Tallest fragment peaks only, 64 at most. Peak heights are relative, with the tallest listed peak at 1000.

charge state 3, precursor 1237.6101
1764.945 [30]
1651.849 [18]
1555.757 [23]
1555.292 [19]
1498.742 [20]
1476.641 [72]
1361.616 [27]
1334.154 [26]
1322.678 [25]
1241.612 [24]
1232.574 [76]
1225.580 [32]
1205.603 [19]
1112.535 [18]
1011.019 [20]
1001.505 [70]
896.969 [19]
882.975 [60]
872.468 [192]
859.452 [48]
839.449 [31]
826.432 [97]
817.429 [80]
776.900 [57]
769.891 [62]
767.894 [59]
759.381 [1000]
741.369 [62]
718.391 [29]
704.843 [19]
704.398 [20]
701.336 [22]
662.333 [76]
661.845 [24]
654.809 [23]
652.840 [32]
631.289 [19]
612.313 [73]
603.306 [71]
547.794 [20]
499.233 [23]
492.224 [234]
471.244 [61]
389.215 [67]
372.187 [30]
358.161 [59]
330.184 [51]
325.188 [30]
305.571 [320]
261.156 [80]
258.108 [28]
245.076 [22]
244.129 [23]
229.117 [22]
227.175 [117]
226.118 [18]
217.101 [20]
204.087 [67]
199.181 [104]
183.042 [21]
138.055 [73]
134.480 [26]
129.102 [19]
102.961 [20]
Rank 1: ILCPGGEGFRPNPITVILEDIDECQELPGLCQGGK
Confidence in the match: 0.90
Calculated monoisotopic mass: 3709.8154 Da
Precursor mass error: -1.9 ppm
Explained intensity: 69%
Backbone bonds with an ion: 16 of 34
From protein: Fibrillin-1 (Fbn1, Q61554)
Precursor neutral mass: 3709.808 Da
Peak annotations: 261.156 y3, 389.215 y4, 492.224 y5, 662.333 y7, 759.381 y8, 872.468 y9, 1001.505 y10, 1232.574 y12, 1361.616 y13, 1476.641 y14, 227.175 b2, 330.184 b3, 1241.612 b12, 776.900 b15^2, 1651.849 b16, 826.432 b16^2, 1764.945 b17, 882.975 b17^2, 129.102 y1-H2O, 244.129 y3-NH3, 372.187 y4-NH3, 1112.535 y11-NH3, 767.894 b15-H2O^2, 817.429 b16-H2O^2, 199.181 a2, 217.101 internal-LC, 229.117 internal-DI, 245.076 internal-ED, 258.108 internal-QE, 325.188 internal-NPI, 358.161 internal-LED, 471.244 internal-ILED, 499.233 internal-PGLCQ

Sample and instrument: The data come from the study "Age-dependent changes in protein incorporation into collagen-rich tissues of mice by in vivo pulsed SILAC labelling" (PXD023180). Source organism: Mus musculus. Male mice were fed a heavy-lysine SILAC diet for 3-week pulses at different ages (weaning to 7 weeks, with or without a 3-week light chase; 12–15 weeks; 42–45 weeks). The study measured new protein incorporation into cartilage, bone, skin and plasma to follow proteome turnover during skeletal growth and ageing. Digestion of the proteins employed trypsin. Dissociation method: HCD.